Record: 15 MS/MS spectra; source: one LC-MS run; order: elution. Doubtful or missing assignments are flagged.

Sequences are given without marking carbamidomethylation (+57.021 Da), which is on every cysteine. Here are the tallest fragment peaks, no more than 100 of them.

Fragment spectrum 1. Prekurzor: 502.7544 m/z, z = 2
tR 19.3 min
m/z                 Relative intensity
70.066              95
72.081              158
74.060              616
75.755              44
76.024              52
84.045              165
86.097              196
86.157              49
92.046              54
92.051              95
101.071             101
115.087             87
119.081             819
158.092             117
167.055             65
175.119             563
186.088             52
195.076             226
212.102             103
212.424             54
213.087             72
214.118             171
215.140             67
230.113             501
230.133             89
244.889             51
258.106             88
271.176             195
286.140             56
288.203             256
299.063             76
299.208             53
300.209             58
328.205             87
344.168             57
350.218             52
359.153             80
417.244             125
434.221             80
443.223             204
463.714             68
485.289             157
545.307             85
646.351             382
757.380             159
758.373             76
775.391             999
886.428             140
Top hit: TQETQQ(+0.98)IR
Confidence in the match: probable
Alternatives: TQETQEIR (outside chance)
More than one peptide fits the precursor and some of the fragments.
Modifications: deamidation on Q6
Monoisotopic mass: 1003.4934 Da
Share of listed intensity explained: 64%
Peak labels, taking the likeliest candidate:
74.060 → a1
84.045 → immonium E-H2O
86.097 → immonium L/I
101.071 → immonium Q
158.092 → y1-NH3
175.119 → y1
212.102 → b2-H2O
213.087 → b2-NH3
230.113 → b2
258.106 → int. QE
271.176 → y2-NH3
288.203 → y2
359.153 → b3
417.244 → y3
443.223 → y7-H2O^2+
545.307 → y4
646.351 → y5
757.380 → y6-H2O
758.373 → y6-NH3
775.391 → y6
886.428 → y7-NH3

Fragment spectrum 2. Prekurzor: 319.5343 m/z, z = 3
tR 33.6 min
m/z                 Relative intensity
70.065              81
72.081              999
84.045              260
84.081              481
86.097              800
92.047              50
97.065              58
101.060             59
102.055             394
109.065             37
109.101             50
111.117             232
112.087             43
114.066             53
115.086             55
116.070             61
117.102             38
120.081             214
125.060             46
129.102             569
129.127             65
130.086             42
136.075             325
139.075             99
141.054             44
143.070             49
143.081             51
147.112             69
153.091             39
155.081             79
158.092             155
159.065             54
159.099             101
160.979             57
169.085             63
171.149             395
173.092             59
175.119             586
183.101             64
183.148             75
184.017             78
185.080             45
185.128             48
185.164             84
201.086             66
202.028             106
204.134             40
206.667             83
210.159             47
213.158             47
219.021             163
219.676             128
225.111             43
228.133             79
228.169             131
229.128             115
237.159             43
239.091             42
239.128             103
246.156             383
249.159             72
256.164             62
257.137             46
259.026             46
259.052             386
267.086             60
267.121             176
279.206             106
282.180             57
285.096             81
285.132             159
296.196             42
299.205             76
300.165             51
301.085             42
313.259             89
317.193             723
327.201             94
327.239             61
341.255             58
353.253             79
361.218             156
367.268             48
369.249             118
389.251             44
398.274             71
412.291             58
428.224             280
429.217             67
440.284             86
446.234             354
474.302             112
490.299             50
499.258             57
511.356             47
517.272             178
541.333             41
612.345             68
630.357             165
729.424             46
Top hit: unidentified

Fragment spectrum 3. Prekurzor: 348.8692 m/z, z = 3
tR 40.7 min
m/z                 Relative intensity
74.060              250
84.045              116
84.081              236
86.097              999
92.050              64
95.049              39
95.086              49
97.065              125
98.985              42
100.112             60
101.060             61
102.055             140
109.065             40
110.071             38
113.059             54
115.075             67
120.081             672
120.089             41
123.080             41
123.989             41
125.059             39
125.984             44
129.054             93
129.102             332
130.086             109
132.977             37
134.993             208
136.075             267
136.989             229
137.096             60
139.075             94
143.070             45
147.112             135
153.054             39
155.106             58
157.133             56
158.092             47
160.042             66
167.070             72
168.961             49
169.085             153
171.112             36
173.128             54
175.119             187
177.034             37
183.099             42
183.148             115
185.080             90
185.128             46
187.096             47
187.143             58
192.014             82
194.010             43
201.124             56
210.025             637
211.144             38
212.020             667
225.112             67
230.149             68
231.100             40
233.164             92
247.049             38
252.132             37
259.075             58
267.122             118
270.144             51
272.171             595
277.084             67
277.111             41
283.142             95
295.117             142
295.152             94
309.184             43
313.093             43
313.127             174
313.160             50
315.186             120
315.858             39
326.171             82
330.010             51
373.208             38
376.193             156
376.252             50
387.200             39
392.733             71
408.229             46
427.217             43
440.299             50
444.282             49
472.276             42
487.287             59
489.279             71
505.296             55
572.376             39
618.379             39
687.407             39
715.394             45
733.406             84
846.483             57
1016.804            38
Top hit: TPLDIETKK
Confidence in the match: secure
Alternatives: -
Modifications: none
Monoisotopic mass: 1043.5863 Da
Share of listed intensity explained: 27%
Cleavage: one end was not made by the enzyme
Peak labels:
74.060 → y1^2+
84.045 → immonium E-H2O
84.081 → immonium K-NH3
86.097 → immonium L/I
102.055 → immonium E
129.102 → y1-H2O
130.086 → y1-NH3
147.112 → y1
171.112 → a2
315.186 → y8^3+
376.252 → y3
427.217 → b4
472.276 → y8^2+
487.287 → y4-H2O
505.296 → y4
618.379 → y5
715.394 → y6-H2O
733.406 → y6
846.483 → y7

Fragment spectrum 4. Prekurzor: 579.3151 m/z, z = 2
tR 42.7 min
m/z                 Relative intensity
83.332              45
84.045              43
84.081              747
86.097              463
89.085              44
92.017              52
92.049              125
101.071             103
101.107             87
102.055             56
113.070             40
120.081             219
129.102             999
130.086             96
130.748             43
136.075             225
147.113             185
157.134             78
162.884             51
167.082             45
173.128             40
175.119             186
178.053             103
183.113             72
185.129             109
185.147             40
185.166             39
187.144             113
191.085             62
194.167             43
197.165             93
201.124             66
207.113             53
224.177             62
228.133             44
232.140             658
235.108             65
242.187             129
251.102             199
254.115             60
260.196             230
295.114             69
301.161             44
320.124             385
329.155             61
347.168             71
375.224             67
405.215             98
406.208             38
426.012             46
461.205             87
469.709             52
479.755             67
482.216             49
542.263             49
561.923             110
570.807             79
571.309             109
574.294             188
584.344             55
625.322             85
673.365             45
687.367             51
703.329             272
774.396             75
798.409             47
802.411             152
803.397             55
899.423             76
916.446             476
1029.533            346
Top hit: KLNVELNN(+0.98)GR
Confidence in the match: secure
Alternatives: -
Modifications: deamidation on N8
Monoisotopic mass: 1156.6200 Da
Share of listed intensity explained: 46%
Peak labels:
84.045 → immonium E-H2O
84.081 → immonium K-NH3
86.097 → immonium L/I
101.107 → a1
102.055 → immonium E
175.119 → y1
224.177 → b2-H2O
232.140 → y2
242.187 → b2
329.155 → y3-H2O
347.168 → y3
461.205 → y4
570.807 → p-NH3^2+
571.309 → p-NH3^2+ M+1
574.294 → y5
584.344 → b5
703.329 → y6
802.411 → y7
899.423 → y8-NH3
916.446 → y8
1029.533 → y9

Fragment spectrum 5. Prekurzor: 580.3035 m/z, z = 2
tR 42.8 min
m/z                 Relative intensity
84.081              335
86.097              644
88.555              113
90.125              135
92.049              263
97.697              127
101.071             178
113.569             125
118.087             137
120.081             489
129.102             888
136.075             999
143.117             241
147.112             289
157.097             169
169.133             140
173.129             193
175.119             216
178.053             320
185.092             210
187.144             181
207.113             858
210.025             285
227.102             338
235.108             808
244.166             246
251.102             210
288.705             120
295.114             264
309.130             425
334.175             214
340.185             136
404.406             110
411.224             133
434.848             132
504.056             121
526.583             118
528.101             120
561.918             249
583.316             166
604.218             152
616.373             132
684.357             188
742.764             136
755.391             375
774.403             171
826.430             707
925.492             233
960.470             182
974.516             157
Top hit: AYVAATATYTK
Confidence in the match: secure
Alternatives: -
Modifications: none
Monoisotopic mass: 1158.5921 Da
Share of listed intensity explained: 45%
Cleavage: one end was not made by the enzyme
Peak labels:
84.081 → immonium K-NH3
129.102 → y1-H2O
136.075 → immonium Y
147.112 → y1
207.113 → a2
235.108 → b2
334.175 → b3
411.224 → y3
583.316 → y5
684.357 → y6
755.391 → y7
826.430 → y8
925.492 → y9

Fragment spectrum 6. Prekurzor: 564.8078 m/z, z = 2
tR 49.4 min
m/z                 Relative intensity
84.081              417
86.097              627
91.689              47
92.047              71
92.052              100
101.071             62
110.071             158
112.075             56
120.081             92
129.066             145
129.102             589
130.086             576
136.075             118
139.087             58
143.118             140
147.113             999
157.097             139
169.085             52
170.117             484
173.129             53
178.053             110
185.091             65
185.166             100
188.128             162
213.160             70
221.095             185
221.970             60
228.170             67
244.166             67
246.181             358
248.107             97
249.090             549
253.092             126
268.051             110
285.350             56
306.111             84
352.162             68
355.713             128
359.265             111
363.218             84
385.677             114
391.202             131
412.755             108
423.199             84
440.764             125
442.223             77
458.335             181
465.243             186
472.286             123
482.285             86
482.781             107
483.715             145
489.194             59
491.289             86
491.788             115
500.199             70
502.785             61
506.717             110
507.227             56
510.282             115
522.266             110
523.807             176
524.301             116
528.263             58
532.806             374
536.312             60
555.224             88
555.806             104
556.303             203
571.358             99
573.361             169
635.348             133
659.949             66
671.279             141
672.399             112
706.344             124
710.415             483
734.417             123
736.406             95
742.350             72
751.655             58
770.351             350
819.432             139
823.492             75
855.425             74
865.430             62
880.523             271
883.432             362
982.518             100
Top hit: M(+15.99)TGVHDILVK
Confidence in the match: secure
Alternatives: -
Modifications: oxidation on M1
Monoisotopic mass: 1127.6009 Da
Share of listed intensity explained: 55%
Peak labels:
84.081 → immonium K-NH3
86.097 → immonium L/I
110.071 → immonium H
129.102 → y1-H2O
130.086 → y1-NH3
147.113 → y1
157.097 → int. GV
185.091 → b2-CH4SO
185.166 → int. LV-CO
213.160 → int. LV
221.095 → a2
228.170 → y2-H2O
246.181 → y2
249.090 → b2
253.092 → int. HD
306.111 → b3
352.162 → int. VHD
359.265 → y3
385.677 → b7^2+
440.764 → y8^2+
442.223 → b8^2+
465.243 → int. VHDI
482.285 → y9-H2O^2+
482.781 → y9-NH3^2+
491.289 → y9^2+
532.806 → p-CH4SO^2+
555.806 → p-H2O^2+
742.350 → a7
770.351 → b7
819.432 → b8-CH4SO
880.523 → y8
883.432 → b8

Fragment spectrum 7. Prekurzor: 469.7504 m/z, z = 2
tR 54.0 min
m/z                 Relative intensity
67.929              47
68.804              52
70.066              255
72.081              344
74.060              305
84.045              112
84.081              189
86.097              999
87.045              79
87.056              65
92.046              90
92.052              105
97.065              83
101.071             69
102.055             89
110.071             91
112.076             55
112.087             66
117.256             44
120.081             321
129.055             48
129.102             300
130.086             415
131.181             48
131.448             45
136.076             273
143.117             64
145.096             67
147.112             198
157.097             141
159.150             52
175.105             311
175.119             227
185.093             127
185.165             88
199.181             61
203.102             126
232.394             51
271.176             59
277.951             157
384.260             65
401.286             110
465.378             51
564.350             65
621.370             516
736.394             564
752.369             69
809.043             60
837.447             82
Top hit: TTDGYLLR
Confidence in the match: probable
Alternatives: -
Modifications: none
Monoisotopic mass: 937.4869 Da
Share of listed intensity explained: 49%
Peak labels:
74.060 → a1
86.097 → immonium L/I
112.087 → immonium R-NH3
136.076 → immonium Y
175.105 → a2
175.119 → y1
185.093 → b2-H2O
203.102 → b2
271.176 → y2-NH3
384.260 → y3-NH3
401.286 → y3
564.350 → y4
621.370 → y5
736.394 → y6
837.447 → y7

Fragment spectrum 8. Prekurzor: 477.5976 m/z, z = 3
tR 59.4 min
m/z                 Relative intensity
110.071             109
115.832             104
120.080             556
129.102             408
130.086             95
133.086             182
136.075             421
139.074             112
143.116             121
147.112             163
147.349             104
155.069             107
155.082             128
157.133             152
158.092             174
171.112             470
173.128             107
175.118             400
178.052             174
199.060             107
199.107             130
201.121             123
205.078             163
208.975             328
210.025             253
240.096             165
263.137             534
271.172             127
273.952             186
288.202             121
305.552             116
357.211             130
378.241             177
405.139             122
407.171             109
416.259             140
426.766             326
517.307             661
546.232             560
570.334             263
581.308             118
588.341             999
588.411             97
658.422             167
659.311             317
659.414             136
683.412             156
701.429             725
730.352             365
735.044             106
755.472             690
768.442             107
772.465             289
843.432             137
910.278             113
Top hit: unknown

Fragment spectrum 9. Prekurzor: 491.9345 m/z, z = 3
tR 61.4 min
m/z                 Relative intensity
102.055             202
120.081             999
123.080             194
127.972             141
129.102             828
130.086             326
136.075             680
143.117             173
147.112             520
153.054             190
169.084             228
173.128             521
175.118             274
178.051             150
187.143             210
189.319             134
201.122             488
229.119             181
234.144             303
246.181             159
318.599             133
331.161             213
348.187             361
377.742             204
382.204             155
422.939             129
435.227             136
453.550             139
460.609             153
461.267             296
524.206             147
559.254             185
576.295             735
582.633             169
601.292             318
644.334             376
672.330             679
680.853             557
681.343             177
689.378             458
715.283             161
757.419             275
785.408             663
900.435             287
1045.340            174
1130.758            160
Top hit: not identified

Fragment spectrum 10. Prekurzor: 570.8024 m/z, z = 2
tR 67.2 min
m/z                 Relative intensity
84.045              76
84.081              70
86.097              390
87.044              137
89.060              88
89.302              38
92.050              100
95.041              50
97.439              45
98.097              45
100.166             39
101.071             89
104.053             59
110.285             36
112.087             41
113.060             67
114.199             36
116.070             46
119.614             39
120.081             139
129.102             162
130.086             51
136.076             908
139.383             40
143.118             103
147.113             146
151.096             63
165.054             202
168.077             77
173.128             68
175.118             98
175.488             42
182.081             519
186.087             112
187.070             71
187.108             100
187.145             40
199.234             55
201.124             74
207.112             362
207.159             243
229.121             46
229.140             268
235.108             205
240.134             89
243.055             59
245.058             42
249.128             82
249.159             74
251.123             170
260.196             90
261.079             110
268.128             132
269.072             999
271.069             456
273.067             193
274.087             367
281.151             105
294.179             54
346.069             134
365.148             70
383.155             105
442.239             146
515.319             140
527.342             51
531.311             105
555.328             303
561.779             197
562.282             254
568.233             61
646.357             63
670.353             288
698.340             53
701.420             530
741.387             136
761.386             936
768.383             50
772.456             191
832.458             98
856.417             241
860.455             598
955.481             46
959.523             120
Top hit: KTVVAM(+15.99)DVVY
Confidence in the match: uncertain
Alternatives: -
Peak labels:
84.081 → immonium K-NH3
104.053 → immonium M
136.076 → immonium Y
182.081 → y1
281.151 → y2
646.357 → b6
761.386 → b7
832.458 → a8
860.455 → b8
959.523 → b9

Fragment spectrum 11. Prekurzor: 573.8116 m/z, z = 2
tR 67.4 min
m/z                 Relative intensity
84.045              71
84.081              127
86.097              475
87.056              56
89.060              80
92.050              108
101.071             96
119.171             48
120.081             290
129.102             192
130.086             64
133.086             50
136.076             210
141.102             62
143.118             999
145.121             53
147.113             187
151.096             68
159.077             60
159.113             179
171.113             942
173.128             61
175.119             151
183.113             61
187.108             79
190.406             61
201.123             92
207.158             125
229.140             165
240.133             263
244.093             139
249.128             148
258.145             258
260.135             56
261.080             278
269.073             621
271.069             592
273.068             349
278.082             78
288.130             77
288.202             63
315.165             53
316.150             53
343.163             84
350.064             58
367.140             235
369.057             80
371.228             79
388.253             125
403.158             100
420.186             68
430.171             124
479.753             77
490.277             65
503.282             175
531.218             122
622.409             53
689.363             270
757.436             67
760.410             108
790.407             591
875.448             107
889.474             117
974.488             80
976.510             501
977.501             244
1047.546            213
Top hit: no reliable match

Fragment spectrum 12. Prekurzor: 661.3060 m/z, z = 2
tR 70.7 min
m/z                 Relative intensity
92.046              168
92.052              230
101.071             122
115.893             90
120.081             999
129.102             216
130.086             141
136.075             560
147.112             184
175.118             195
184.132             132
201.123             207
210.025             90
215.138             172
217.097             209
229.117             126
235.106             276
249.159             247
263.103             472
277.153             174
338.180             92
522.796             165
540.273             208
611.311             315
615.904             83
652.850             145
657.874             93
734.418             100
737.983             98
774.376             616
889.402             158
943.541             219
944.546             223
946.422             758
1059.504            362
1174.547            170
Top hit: FDLGDYATTYR
Confidence in the match: secure
Alternatives: -
Modifications: none
Monoisotopic mass: 1320.5986 Da
Share of listed intensity explained: 61%
Cleavage: one end was not made by the enzyme
Peak labels:
120.081 → immonium F
136.075 → immonium Y
175.118 → y1
201.123 → int. DL-CO
229.117 → int. DL
235.106 → a2
263.103 → b2
338.180 → y2
540.273 → y4
611.311 → y5
774.376 → y6
889.402 → y7
946.422 → y8
1059.504 → y9

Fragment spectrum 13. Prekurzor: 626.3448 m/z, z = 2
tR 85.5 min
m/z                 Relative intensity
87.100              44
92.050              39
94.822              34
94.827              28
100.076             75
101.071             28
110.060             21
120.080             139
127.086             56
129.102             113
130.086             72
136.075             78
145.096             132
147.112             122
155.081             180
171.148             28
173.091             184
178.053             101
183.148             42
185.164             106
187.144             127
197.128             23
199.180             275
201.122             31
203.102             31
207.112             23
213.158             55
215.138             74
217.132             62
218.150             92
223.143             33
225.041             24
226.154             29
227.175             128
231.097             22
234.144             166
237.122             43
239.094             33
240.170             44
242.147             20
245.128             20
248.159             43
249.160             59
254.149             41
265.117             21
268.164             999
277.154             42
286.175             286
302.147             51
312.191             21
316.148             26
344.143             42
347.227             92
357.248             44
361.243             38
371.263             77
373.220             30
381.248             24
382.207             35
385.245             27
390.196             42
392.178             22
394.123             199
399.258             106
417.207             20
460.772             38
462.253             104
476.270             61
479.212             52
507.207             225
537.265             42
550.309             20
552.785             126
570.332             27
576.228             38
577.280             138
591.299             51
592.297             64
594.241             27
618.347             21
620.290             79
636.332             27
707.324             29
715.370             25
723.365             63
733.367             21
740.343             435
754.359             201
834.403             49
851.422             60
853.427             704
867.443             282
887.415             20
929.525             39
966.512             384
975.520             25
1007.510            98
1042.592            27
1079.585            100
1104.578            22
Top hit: no reliable match

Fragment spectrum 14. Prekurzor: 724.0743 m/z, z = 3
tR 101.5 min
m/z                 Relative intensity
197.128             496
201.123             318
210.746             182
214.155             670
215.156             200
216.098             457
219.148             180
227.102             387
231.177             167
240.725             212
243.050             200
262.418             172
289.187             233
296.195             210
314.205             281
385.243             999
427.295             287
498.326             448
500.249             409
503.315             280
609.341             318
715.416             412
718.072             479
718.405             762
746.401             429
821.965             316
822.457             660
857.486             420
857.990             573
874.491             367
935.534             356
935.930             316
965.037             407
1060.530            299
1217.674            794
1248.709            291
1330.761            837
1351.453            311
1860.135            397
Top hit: unassigned

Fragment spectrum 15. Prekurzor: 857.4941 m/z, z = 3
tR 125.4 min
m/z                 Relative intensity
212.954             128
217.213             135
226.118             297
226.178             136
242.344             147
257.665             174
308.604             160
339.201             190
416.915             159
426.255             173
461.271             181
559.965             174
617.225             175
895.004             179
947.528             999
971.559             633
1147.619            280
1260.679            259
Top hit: LLGVLSM(+15.99)AAVPAGLITVPFLESINK as its M+1 isotope
Confidence in the match: uncertain
Alternatives: -
Peak labels:
226.118 → int. PAG
339.201 → int. AAVP
461.271 → y4
947.528 → y8
971.559 → b10
1147.619 → y10

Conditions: Experimental condition: organism: bacterioplankton community (unclassified bacteria); material: seawater, 0.2-3 µm filter fraction (free-living bacteria); setting: coastal North Sea, 1 m depth, spring phytoplankton bloom; time: sampling day 7; time of day: 9 pm (late); fraction: gel slice 20. Enzyme used for proteolysis: trypsin. Recorded with HCD fragmentation (instrument: Q Exactive).